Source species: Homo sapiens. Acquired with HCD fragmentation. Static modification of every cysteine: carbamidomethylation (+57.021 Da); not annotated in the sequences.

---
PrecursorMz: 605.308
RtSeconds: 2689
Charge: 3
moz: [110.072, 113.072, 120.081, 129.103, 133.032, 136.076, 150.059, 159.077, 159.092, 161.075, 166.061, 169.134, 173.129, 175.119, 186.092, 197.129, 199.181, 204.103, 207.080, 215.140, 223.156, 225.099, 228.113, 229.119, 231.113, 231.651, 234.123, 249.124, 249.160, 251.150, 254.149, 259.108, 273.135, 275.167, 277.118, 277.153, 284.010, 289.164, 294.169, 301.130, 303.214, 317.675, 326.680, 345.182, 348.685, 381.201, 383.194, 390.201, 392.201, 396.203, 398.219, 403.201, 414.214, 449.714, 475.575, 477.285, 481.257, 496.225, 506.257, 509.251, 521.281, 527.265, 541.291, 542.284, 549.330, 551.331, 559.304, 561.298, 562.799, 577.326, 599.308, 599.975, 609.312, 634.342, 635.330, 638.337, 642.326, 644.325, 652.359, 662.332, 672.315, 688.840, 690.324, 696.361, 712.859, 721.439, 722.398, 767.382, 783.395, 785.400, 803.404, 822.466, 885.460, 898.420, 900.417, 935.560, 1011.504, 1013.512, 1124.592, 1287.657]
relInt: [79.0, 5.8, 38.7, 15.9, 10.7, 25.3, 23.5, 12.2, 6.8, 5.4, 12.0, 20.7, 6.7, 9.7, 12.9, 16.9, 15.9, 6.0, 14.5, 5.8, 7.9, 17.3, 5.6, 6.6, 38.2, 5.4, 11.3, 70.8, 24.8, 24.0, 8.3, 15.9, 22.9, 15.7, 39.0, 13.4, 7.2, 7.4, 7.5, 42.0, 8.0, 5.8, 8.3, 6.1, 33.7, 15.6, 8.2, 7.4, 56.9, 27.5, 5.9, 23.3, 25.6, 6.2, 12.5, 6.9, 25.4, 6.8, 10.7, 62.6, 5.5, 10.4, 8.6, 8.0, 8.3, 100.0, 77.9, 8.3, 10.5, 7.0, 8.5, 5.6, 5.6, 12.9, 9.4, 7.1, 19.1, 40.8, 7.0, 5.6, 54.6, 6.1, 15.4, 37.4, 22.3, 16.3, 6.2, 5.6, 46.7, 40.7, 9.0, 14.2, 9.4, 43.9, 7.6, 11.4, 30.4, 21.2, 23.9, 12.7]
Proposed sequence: EFIHYLLDSHRPVGM
Certainty: confident, 99%
Other possibilities: n/a
Modified residues: none
Calculated mass: 1812.8981 Da
Share of listed intensity explained: 69%
Cleavages seen: 12 of 14
Organism: Homo sapiens
Order not fixed by the main ion series: E1-F2, P12-V13
Fragment ions:
110.072: imm H
120.081: imm F
136.076: imm Y
150.059: y1
169.134: internal-PV-28
197.129: internal-PV
207.080: y2
223.156: internal-IH-28
225.099: internal-SH
229.119: internal-LD
249.124: a2
249.160: internal-YL-28
251.150: internal-IH
254.149: internal-PVG
259.108: b2-18
273.135: internal-HY-28
277.118: b2
277.153: internal-YL
294.169: internal-HR
301.130: internal-HY
348.685: y6^2
381.201: internal-SHR
383.194: y7-18^2
390.201: b3
392.201: y7^2
398.219: internal-FIH
403.201: y4
414.214: internal-IHY
449.714: y8^2
475.575: y12^3
496.225: internal-DSHR
506.257: y9^2
509.251: b4-18
527.265: b4
559.304: y5
562.799: y10^2
599.308: prec-18^3
635.330: y11-18^2
644.325: y11^2
662.332: a5
672.315: b5-18
690.324: b5
696.361: y6
712.859: y12^2
783.395: y7
785.400: b6-18
803.404: b6
898.420: y8
1011.504: y9
1013.512: b8-18
1124.592: y10
1287.657: y11